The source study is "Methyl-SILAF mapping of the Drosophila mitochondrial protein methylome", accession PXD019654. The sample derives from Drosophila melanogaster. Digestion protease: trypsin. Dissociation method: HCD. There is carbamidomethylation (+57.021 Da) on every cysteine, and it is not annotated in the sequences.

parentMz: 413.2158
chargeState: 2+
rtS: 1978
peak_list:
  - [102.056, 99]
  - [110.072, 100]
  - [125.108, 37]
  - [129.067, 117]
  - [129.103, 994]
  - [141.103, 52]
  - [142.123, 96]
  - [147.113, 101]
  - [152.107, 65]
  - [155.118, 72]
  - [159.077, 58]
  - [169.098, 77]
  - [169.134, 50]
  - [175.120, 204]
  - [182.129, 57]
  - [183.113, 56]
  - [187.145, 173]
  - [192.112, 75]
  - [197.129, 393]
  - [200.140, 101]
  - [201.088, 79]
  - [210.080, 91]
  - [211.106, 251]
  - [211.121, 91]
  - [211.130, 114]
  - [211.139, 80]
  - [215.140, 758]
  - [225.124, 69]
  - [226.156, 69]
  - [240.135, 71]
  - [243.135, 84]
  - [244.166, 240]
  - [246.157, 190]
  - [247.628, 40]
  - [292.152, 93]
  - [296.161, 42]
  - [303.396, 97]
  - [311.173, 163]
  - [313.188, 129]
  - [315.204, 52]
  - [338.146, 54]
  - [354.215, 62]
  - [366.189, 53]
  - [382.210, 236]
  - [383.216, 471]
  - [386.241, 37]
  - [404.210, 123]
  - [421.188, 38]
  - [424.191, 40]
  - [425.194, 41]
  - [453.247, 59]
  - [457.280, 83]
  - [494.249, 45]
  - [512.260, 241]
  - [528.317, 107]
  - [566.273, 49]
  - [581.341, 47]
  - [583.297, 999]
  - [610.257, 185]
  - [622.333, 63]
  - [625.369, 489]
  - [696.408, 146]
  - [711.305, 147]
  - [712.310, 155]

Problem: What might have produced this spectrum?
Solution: EIAEHAR (confidence 99%)

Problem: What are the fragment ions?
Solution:
583.297 → y5
215.140 → a2
383.216 → y3
512.260 → y4
175.120 → y1
246.157 → y2
404.210 → parent-H2O^2
110.072 → immonium H
102.056 → a1
292.152 → y5^2
243.135 → b2
225.124 → b2-H2O
338.146 → AEH internal
366.189 → y3-NH3
566.273 → y5-NH3
494.249 → y4-H2O
296.161 → b3-H2O
247.628 → y4-H2O^2

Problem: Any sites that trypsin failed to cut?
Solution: The peptide contains none.

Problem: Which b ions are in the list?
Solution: b2.